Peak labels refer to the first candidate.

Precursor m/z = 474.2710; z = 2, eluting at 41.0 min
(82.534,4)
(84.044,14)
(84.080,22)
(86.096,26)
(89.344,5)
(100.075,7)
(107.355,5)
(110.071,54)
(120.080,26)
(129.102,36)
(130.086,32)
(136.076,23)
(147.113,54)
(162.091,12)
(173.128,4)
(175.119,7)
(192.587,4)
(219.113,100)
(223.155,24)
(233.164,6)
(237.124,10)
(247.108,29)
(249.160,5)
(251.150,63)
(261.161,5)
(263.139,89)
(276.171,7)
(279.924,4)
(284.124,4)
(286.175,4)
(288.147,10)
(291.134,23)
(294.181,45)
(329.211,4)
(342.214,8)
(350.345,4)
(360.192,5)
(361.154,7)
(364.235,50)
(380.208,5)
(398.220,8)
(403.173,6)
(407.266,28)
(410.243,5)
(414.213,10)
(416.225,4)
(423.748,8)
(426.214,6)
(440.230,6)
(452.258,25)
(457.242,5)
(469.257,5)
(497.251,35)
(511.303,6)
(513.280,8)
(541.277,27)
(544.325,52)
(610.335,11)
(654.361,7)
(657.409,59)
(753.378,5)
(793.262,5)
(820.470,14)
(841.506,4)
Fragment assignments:
147.113: y1
294.181: y2
407.266: y3
544.325: y4
657.409: y5
329.211: y5^2
820.470: y6
291.134: b2
541.277: b4
654.361: b5
129.102: y1-H2O
130.086: y1-NH3
276.171: y2-H2O
100.075: a1
263.139: a2
513.280: a4
223.155: LH-CO internal
233.164: IF-CO internal
251.150: LH internal
261.161: IF internal
364.235: LHI internal
398.220: HIF internal
414.213: YLH internal
511.303: LHIF internal
84.080: K-NH3 immonium
86.096: L/I immonium
110.071: H immonium
120.080: F immonium
136.076: Y immonium
Peptide matches:
  (+26)-TYLHIFK, likely
Observed mass: 946.527 Da

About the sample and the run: Source species: Prevotella intermedia ATCC 25611 = DSM 20706. Protein cleavage by trypsin. Tandem mass spectra were obtained on Orbitrap Fusion Lumos.